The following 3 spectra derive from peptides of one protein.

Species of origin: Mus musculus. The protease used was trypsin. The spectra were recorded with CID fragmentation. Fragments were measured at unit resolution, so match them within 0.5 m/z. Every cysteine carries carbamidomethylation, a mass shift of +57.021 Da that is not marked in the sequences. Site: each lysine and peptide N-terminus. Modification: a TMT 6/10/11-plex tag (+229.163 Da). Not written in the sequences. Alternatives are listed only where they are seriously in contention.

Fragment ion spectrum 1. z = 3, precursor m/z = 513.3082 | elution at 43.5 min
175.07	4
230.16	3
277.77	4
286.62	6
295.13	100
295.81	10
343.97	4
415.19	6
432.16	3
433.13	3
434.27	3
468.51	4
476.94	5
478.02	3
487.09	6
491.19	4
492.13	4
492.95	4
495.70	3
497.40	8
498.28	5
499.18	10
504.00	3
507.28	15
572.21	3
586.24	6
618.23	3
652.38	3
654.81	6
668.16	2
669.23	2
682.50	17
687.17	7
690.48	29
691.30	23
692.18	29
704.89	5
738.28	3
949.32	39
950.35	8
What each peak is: 175.07 is y1, 295.13 is y3^2+, 487.09 is b3, 586.24 is b4, 949.32 is b7, 682.50 is b9^2+, 572.21 is y3-NH3, 669.23 is b5-H2O, 507.28 is precursor-H2O^3+, 950.35 is b7 13C
Best match: GLSVTFDGKR
Confidence in the match: secure, 99%

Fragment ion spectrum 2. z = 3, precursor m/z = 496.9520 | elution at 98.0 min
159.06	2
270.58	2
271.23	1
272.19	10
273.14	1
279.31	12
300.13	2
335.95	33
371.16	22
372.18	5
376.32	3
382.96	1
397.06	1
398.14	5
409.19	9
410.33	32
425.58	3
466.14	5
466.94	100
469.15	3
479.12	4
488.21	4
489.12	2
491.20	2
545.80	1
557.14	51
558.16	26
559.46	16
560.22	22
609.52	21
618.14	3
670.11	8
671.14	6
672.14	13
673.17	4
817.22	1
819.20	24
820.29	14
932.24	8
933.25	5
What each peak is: 272.19 is y2, 371.16 is y3, 557.14 is y4, 279.31 is y4^2+, 670.11 is y5, 335.95 is y5^2+, 817.22 is y6, 409.19 is y6^2+, 672.14 is b4, 819.20 is b5, 410.33 is b5^2+, 932.24 is b6, 466.94 is b6^2+, 560.22 is b7^2+, 609.52 is b8^2+, 159.06 is W immonium, 372.18 is y3 13C, 673.17 is b4 13C, 820.29 is b5 13C, 933.25 is b6 13C
Best match: AEELFLWVPR
Confidence in the match: secure, 99%

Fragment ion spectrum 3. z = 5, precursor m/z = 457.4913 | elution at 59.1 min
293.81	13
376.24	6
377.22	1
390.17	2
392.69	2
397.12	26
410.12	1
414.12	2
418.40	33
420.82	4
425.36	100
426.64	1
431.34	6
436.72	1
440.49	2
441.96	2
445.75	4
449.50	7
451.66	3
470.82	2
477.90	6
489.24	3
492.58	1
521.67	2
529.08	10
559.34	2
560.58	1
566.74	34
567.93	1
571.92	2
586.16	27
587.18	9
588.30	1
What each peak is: 376.24 is y1, 489.24 is y2, 586.16 is y3, 293.81 is y3^2+, 521.67 is b7^2+, 566.74 is b11^3+, 414.12 is a2, 529.08 is b10^3+ or y5^2+, 377.22 is y1 13C, 587.18 is y3 13C
Best match: VIQTHPHANKLPLK
Confidence in the match: probable, 95%

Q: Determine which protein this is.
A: Actin-histidine N-methyltransferase (Setd3, Q91WC0).

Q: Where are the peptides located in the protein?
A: GLSVTFDGKR (66-75), AEELFLWVPR (116-125), VIQTHPHANKLPLK (223-236).

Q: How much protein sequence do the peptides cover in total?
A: Of the 594 residues in the protein, the peptides cover 34, or 6%.